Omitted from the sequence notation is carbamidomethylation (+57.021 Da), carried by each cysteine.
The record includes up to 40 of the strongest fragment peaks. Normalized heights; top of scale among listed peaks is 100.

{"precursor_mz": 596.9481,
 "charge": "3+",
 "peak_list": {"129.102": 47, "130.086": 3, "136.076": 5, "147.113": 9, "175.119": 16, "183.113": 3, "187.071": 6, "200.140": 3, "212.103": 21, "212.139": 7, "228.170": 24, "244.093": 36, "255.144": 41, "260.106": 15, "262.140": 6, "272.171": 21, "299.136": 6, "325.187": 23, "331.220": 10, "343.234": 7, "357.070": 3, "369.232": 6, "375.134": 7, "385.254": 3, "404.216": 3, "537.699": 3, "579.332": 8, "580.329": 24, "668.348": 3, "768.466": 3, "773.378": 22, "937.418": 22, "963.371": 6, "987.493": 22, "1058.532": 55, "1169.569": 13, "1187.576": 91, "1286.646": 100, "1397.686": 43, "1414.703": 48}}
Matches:
  GGEMQVEAGGTSPAGERR (high, 90%)
Modified residues: none | Calculated monoisotopic mass: 1787.8221 Da | Precursor error: +0.2 ppm | Cleavages seen: 8 of 17 | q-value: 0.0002 | Measured neutral mass: 1787.822 Da | Residues the ladder does not order: G1-E3, G9-E16
Peak assignments: 1286.646 = y13, 1187.576 = y12, 1058.532 = y11, 1414.703 = y14, 1397.686 = y14-NH3, 244.093 = b3, 773.378 = y15++, 987.493 = y10, 175.119 = y1, 260.106 = internal MQ, 1169.569 = y12-H2O, 331.220 = y2, 375.134 = b4, 187.071 = internal GE, 668.348 = y6-NH3

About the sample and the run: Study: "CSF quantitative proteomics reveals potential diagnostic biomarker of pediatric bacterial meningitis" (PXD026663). The sample derives from Homo sapiens. The sample: material: cerebrospinal fluid. Protease for the digest: trypsin. Instrument | Q Exactive. The peak lists were processed by MaxQuant, which moves fragments of known charge to their 1+ m/z.